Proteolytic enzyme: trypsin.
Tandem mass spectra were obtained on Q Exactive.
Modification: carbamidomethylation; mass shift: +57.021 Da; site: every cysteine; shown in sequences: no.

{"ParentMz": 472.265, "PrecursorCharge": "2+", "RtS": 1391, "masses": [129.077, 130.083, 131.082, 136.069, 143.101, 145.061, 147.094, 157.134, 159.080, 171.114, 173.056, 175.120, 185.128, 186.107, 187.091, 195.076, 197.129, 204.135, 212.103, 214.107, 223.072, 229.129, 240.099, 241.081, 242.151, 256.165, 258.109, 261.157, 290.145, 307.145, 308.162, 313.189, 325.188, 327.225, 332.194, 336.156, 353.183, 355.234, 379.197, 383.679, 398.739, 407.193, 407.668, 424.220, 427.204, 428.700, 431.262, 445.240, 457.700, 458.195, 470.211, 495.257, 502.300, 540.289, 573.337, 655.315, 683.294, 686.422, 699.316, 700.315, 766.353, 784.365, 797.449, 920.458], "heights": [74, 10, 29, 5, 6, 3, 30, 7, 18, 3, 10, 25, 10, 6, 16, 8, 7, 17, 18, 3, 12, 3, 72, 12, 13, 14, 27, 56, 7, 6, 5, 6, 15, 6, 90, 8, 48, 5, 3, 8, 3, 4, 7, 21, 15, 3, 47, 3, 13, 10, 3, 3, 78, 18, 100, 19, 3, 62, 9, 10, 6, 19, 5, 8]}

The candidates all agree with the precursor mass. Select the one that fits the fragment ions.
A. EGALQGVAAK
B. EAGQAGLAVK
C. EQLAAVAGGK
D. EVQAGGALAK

It is C, EQLAAVAGGK.

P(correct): 0.99
Interpreted peaks:
157.134	int(LA-CO)
171.114	int(AV)
185.128	int(LA)
204.135	y2
240.099	b2-H2O
241.081	b2-NH3
242.151	int(QL)
256.165	int(LAA)
258.109	b2
261.157	y3
313.189	int(QLA)
332.194	y4
353.183	b3-H2O
355.234	int(LAAV)
424.220	b4-H2O
431.262	y5
495.257	b5-H2O
502.300	y6
573.337	y7
686.422	y8
797.449	y9-NH3